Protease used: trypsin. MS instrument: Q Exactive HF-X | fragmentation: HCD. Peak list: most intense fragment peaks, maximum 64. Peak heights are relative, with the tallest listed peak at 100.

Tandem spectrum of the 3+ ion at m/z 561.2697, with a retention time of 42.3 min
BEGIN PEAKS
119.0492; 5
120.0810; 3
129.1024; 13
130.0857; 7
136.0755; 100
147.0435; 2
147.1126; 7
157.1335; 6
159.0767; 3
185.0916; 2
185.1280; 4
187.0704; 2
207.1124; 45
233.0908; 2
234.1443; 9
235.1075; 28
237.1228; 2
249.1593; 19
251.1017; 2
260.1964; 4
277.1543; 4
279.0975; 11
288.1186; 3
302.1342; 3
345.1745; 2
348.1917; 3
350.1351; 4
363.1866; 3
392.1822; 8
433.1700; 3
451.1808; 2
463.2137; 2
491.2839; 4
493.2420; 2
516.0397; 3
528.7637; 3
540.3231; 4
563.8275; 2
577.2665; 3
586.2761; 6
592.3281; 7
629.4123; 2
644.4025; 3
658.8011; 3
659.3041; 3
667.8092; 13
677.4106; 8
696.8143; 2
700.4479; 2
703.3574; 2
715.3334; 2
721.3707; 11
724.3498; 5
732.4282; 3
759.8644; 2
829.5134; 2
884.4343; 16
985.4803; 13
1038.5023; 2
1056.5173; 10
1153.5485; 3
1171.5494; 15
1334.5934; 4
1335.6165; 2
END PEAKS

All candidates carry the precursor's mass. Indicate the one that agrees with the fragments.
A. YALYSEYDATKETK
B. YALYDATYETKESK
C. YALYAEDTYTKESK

B. Series b and y, matched ions: 9 for A, 18 for B and 13 for C.

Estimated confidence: 0.99
Interpreted peaks:
m/z 147.1126: y(1)
m/z 234.1443: y(2)
m/z 363.1866: y(3)
m/z 491.2839: y(4)
m/z 592.3281: y(5)
m/z 721.3707: y(6)
m/z 884.4343: y(7)
m/z 985.4803: y(8)
m/z 493.2420: y(8)(2+)
m/z 1056.5173: y(9)
m/z 528.7637: y(9)(2+)
m/z 1171.5494: y(10)
m/z 586.2761: y(10)(2+)
m/z 667.8092: y(11)(2+)
m/z 724.3498: y(12)(2+)
m/z 759.8644: y(13)(2+)
m/z 235.1075: b(2)
m/z 348.1917: b(3)
m/z 129.1024: y(1)-H2O
m/z 130.0857: y(1)-NH3
m/z 345.1745: y(3)-H2O
m/z 703.3574: y(6)-H2O
m/z 1038.5023: y(9)-H2O
m/z 577.2665: y(10)-H2O(2+)
m/z 658.8011: y(11)-H2O(2+)
m/z 207.1124: a(2)
m/z 157.1335: AL-CO internal
m/z 159.0767: DA-CO internal
m/z 185.1280: AL internal
m/z 187.0704: DA internal
m/z 249.1593: LY-CO internal
m/z 251.1017: YD-CO internal
m/z 277.1543: LY internal
m/z 279.0975: YD internal
m/z 288.1186: DAT internal
m/z 350.1351: YDA internal
m/z 392.1822: LYD internal
m/z 451.1808: YDAT internal
m/z 136.0755: imm Y
m/z 659.3041: y(11)-H2O(2+) 13C